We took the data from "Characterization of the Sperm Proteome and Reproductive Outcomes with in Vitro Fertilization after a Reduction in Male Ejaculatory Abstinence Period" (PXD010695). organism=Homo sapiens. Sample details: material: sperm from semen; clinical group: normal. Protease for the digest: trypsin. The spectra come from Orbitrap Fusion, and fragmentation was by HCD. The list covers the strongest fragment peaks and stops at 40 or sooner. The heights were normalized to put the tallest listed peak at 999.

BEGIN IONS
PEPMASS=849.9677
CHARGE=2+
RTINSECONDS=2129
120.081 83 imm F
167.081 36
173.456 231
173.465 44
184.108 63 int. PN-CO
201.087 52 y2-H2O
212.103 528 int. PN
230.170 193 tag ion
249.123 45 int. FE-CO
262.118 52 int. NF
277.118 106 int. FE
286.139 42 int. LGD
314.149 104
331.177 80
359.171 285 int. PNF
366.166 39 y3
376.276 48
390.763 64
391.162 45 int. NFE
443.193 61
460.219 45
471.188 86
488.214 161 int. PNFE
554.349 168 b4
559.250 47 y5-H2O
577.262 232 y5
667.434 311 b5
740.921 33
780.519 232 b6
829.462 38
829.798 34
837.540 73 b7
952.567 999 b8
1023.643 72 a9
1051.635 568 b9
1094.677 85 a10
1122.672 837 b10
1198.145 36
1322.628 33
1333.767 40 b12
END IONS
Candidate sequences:
1. (tmt)-PGGLLLGDVAPNFEA [near certain, 99%]
Modified residues: a TMT 6/10/11-plex tag on the N-terminus
Monoisotopic mass: 1697.9191 Da
Cleavages seen: 8 of 14
Source protein: Peroxiredoxin-6 (PRDX6, P30041)
Protein's organism: Homo sapiens
Precursor neutral mass: 1697.921 Da
Peptide ends: one end was not made by the enzyme
Order taken from the database: P1-L4, P11-N12, F13-A15